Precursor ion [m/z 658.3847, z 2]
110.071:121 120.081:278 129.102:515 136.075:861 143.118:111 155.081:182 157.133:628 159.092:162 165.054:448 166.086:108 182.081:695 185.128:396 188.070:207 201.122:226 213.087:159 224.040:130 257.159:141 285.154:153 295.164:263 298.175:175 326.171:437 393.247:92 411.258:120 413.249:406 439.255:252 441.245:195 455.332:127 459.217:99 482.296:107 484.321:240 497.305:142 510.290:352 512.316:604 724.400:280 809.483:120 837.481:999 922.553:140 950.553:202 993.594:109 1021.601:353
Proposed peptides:
1) VKGGGIPDLIAIY (0.99)
Elemental formula: C62H102N14O17; Monoisotopic mass: 1314.7547 Da; Error: +0.1 ppm; Intensity explained: 49%; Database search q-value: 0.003; Protein match: Ketol-acid reductoisomerase (NADP(+)) (ilvC, Q9HVA2); Residues: 141-153; Organism: Pseudomonas aeruginosa; Precursor neutral mass: 1314.755 Da; Residues the ladder does not order: V1-I6, P7-D8, I10-A11
Fragment annotation: 136.075: imm Y, 182.081: y1, 285.154: internal GGGI, 295.164: y2, 326.171: internal IPD, 439.255: internal IPDL, 484.321: a6, 510.290: internal PDLIA, 512.316: b6, 724.400: b8, 809.483: a9, 837.481: b9, 1021.601: b11

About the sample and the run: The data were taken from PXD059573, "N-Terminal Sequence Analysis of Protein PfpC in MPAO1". Sample origin: Pseudomonas aeruginosa PAO1. Sample conditions: strain: MPAO1; extract: in-gel protease digest. Proteins were digested with chymotrypsin. Source instrument: Q Exactive HF.